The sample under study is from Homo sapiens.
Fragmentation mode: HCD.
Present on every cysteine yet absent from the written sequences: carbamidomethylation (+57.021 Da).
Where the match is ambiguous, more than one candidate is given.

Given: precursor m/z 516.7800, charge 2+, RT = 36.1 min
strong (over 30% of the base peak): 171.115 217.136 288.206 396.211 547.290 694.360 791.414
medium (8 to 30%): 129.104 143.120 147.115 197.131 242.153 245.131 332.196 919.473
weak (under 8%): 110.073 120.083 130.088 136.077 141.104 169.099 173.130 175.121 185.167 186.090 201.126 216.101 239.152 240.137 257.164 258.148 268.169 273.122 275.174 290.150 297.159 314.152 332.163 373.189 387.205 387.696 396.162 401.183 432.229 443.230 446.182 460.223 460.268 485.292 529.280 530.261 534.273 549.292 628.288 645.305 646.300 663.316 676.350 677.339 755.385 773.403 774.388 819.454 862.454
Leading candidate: IGAPFSQGQK
Probability: 99%
Alternative assignments: none close
Formula: C46H73N13O14
Explained intensity: 84%
Bonds covered: 8 of 9
Protein: Arginase-2, mitochondrial (ARG2, P78540)
Position in protein: 29-38
Precursor neutral mass: 1031.545 Da
Order not shown by the fragments: S6-Q7
Annotated peaks:
ion	m/z
Imm-F	120.083
y1-H2O	129.104
y1-NH3	130.088
internal AP-CO	141.104
a2	143.120
y1	147.115
internal AP	169.099
b2	171.115
internal QG	186.090
internal SQ	216.101
internal PF-CO	217.136
b3	242.153
internal PF	245.131
y2-H2O	257.164
y2-NH3	258.148
internal SQG	273.122
y2	275.174
internal QGQ	314.152
internal PFS	332.163
y3	332.196
internal GAPF	373.189
y7-H2O++	387.205
y7-NH3++	387.696
y7++	396.211
internal SQGQ	401.183
y4-NH3	443.230
internal PFSQ	460.223
y5-H2O	529.280
y5-NH3	530.261
y5	547.290
internal PFSQGQ	645.305
y6-H2O	676.350
y6-NH3	677.339
y6	694.360
y7-H2O	773.403
y7-NH3	774.388
y7	791.414
y8	862.454
y9	919.473